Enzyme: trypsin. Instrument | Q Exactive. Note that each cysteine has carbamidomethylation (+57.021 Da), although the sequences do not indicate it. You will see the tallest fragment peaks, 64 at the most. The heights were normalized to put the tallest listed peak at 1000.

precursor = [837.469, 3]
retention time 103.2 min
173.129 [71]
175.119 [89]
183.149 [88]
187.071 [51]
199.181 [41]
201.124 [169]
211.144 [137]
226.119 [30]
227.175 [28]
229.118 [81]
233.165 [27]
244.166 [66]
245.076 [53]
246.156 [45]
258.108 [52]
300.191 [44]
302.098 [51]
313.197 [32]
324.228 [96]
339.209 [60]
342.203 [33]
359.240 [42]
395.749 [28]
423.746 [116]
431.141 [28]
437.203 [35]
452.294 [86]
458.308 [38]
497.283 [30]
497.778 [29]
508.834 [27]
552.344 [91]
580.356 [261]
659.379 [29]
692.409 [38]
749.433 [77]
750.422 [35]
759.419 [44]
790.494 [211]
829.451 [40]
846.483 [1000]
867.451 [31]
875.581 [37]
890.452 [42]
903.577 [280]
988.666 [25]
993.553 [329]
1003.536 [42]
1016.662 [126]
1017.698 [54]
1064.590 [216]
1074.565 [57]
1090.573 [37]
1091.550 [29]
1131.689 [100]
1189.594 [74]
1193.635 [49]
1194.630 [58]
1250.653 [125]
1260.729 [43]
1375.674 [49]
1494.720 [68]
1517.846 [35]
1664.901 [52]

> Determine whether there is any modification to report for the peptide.
No, none to report.

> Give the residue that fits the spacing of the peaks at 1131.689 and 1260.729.
Gap: 129.040 | Match: glutamate (E) | Residue mass: 129.043

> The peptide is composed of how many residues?
Length: 24 residues.

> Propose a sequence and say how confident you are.
#1 GVRPAVPLLIDEGEAFPGSFVIAR [90%]

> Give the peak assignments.
175.119 [y1+ +R] | 246.156 [y2+ +A] | 359.240 [y3+ +I] | 458.308 [y4+ +V] | 692.409 [y6+ +SF] | 749.433 [y7+ +G] | 846.483 [y8+ +P] | 423.746 [y8++] | 993.553 [y9+ +F] | 497.283 [y9++] | 1064.590 [y10+ +A] | 1193.635 [y11+ +E] | 1250.653 [y12+ +G] | 1494.720 [y14+ +DE] | 313.197 [b3+ +GVR] | 580.356 [b6+ +PAV] | 339.209 [b7++ +P] | 790.494 [b8+ +L] | 395.749 [b8++] | 903.577 [b9+ +L] | 452.294 [b9++] | 1016.662 [b10+ +I] | 508.834 [b10++] | 1131.689 [b11+ +D] | 1260.729 [b12+ +E] | 659.379 [b13++ +G] | 1517.846 [b15+ +EA] | 759.419 [b15++] | 1664.901 [b16+ +F] | 829.451 [y8-NH3+] | 750.422 [b15-H2O++] | 875.581 [a9+] | 988.666 [a10+] | 183.149 [internal PL-CO] | 187.071 [internal EG] | 199.181 [internal LL-CO] | 201.124 [internal ID-CO] | 211.144 [internal PL] | 227.175 [internal LL] | 229.118 [internal ID] | 245.076 [internal DE] | 258.108 [internal GEA] | 302.098 [internal DEG] | 324.228 [internal PLL] | 342.203 [internal LID] | 431.141 [internal DEGE] | 1194.630 [y11+ isotope]